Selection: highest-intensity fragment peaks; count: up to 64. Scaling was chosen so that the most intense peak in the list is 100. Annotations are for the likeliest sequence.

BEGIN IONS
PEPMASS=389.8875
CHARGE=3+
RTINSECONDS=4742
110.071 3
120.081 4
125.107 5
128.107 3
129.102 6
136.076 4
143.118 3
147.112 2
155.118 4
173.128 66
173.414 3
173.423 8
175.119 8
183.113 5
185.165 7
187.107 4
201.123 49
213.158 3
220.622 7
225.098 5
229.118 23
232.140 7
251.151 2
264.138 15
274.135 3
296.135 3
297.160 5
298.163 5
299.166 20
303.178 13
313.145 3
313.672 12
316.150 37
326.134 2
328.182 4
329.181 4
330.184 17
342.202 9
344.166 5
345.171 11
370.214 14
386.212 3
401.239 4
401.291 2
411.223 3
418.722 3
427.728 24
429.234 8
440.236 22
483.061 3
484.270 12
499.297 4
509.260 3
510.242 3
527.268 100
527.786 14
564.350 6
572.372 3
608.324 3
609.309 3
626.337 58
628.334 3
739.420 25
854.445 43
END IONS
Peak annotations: y1 +R at 175.119, y2 +G at 232.140, y3 +A at 303.178, y4 +H at 440.236, y4++ at 220.622, y5 +S at 527.268, y5++ at 264.138, y6 +V at 626.337, y6++ at 313.672, y7 +L at 739.420, y7++ at 370.214, y8 +D at 854.445, y8++ at 427.728, y9++ +L at 484.270, y10++ +S at 527.786, b2 +LS at 201.123, b4 +LD at 429.234, y5-H2O at 509.260, y5-NH3 at 510.242, y6-H2O at 608.324, y6-NH3 at 609.309, y8-H2O++ at 418.722, b2-H2O at 183.113, b4-H2O at 411.223, a2 at 173.128, a4 at 401.239, int(LV-CO) at 185.165, int(VS) at 187.107, int(LV) at 213.158, int(SH) at 225.098, int(LD) at 229.118, int(SHA) at 296.135, int(SLD) at 316.150, int(LDL) at 342.202, H immonium at 110.071
First choice: LSLDLVSHAGR
How sure: 0.99
Other candidates: n/a
Precursor error: -0.1 ppm | Intensity explained: 81% | Backbone bonds with an ion: 10 of 10 | Organism: Enterocloster hominis | Neutral mass: 1166.641 Da

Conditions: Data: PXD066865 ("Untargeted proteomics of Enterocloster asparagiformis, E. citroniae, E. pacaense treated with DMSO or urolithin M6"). Sample details: material: cell lysate; treatment: vehicle (DMSO); time: 4 h. Digestion enzyme: trypsin. Spectra from Orbitrap Fusion.